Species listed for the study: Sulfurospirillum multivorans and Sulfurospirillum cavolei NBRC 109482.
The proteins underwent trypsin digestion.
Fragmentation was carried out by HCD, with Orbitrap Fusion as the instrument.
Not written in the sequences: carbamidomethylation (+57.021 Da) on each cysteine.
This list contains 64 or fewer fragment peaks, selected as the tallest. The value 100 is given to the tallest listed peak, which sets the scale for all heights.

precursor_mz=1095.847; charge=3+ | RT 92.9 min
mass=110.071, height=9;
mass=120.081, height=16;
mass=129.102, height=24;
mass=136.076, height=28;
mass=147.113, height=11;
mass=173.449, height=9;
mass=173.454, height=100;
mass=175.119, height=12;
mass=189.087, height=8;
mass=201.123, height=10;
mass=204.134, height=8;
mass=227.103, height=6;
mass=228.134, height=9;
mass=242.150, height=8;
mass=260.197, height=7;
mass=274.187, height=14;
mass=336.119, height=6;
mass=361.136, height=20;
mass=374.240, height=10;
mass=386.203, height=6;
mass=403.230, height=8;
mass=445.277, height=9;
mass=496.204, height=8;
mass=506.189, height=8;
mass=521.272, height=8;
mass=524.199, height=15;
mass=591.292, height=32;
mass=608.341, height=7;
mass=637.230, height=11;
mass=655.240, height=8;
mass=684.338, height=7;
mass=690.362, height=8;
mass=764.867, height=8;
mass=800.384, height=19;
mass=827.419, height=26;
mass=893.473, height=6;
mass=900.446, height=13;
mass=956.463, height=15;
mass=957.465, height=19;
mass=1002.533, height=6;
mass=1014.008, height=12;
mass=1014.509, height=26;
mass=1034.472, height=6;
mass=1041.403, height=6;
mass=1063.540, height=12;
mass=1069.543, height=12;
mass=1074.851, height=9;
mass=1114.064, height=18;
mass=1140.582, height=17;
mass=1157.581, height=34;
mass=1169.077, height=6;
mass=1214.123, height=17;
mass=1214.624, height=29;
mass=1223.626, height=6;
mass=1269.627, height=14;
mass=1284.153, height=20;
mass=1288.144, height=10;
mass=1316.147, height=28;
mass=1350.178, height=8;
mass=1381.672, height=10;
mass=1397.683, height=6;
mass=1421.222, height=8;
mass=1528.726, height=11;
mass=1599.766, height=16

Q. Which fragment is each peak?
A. 175.119 = y1 +R, 274.187 = y2 +V, 403.230 = y3 +E, 591.292 = y5 +GM, 690.362 = y6 +V, 827.419 = y7 +H, 956.463 = y8 +E, 1069.543 = y9 +L, 1140.582 = y10 +A, 1269.627 = y11 +E, 1397.683 = y12 +Q, 1528.726 = y13 +M, 764.867 = y13^2, 1599.766 = y14 +A, 800.384 = y14^2, 900.446 = y16^2 +SI, 957.465 = y17^2 +N, 1014.008 = y18^2 +I, 1063.540 = y19^2 +V, 1114.064 = y20^2 +T, 1157.581 = y21^2 +S, 1214.123 = y22^2 +L, 1316.147 = y24^2 +GM(ox), 1381.672 = y25^2 +M, 189.087 = b2 +TS, 361.136 = b4 +GD, 524.199 = b5 +Y, 655.240 = b6 +M, 386.203 = y3-NH3, 1284.153 = y24-CH4SO^2, 506.189 = b5-H2O, 637.230 = b6-H2O, 1041.403 = b10-H2O, 496.204 = a5, 201.123 = int. LS, 228.134 = int. IN, 336.119 = int. GDY, 110.071 = immonium H, 136.076 = immonium Y, 1014.509 = y18^2+i, 1214.624 = y22^2+i

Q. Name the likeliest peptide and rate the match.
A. {"TSGDYMGM(ox)LSTVINSIAMQEALEHVGMEVR": 0.99}

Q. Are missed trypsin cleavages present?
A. Count: 0.